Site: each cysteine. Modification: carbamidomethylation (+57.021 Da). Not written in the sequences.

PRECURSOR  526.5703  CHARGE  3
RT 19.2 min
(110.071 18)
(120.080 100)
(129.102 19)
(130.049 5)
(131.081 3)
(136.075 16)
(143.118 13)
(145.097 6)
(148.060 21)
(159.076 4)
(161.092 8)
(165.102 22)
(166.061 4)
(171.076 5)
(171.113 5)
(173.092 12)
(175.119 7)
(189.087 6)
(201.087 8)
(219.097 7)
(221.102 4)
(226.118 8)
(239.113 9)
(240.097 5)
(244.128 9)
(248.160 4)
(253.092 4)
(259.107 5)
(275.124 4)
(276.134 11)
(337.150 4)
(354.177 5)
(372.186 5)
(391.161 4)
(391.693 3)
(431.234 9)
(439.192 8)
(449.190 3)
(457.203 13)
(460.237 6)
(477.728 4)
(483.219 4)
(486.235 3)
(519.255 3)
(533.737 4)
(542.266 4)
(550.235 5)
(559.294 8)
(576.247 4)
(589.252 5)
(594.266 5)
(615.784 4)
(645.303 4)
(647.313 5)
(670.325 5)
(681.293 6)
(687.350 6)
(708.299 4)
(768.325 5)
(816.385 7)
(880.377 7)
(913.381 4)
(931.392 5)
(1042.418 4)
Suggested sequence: FQDKQYSSHHTAE (99%)
Molecular formula: C68H96N20O24
Monoisotopic mass: 1576.6906 Da
Error: -1.0 ppm
Matched intensity: 60%
Measured neutral mass: 1576.689 Da
Marked peaks: [(120.080, "Imm-F"), (148.060, "y1"), (110.071, "Imm-H"), (136.075, "Imm-Y"), (457.203, "y4"), (173.092, "TA internal"), (276.134, "b2"), (239.113, "HT internal"), (244.128, "DK internal"), (439.192, "y4-18"), (201.087, "y2-18"), (219.097, "y2"), (880.377, "b7-17"), (681.293, "y6"), (145.097, "TA-28 internal"), (130.049, "y1-18"), (647.313, "b5"), (931.392, "y8"), (372.186, "QDK internal"), (259.107, "b2-17"), (594.266, "y5"), (768.325, "y7"), (275.124, "HH internal"), (1042.418, "y9-17"), (913.381, "y8-18"), (221.102, "HT-18 internal"), (576.247, "y5-18"), (391.161, "b3"), (519.255, "b4"), (449.190, "SSHH internal")]

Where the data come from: Sample source (organism): Homo sapiens. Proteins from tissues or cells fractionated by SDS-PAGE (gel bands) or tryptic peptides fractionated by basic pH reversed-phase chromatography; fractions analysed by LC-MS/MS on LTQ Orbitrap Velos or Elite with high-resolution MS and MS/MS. The data were collected using HCD fragmentation.